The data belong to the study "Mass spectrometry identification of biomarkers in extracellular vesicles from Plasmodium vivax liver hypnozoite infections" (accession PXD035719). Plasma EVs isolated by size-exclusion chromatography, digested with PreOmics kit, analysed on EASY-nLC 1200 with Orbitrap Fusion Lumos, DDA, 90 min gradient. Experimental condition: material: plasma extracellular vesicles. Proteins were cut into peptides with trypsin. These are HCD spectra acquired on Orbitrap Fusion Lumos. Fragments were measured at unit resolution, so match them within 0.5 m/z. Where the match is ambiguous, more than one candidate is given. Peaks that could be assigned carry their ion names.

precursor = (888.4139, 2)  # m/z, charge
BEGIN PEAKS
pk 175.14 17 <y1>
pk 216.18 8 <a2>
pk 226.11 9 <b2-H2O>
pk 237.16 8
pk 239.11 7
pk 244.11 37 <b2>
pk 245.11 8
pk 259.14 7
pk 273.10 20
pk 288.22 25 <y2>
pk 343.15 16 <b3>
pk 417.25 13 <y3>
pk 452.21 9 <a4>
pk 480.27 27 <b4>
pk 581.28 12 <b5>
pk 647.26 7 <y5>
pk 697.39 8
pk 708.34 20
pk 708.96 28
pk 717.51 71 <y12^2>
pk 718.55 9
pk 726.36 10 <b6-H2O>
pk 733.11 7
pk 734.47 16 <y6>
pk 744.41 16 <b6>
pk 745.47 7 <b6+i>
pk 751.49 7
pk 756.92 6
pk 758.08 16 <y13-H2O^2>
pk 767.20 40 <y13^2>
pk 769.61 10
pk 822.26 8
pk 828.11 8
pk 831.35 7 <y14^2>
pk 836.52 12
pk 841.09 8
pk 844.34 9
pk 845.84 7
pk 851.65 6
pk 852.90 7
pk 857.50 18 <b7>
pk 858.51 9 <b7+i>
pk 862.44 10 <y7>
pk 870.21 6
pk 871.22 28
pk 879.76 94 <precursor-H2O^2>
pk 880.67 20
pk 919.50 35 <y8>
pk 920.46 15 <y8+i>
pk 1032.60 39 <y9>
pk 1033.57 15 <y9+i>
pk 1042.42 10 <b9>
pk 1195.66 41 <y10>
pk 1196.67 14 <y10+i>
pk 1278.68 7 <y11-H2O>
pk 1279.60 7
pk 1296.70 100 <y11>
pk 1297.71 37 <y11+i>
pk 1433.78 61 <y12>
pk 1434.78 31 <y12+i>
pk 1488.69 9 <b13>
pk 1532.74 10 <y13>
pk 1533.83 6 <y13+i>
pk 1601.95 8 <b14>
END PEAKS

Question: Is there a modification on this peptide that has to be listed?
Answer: Yes, it is modified: dioxidation on M6.

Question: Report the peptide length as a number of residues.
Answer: It contains 15 residues.

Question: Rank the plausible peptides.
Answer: NEVHTM[Dioxidation]LGQSTEEIR, 90%

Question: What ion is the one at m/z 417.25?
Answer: m/z 417.25 is identified as y3, representing the last 3 residues (EIR), charge 1+.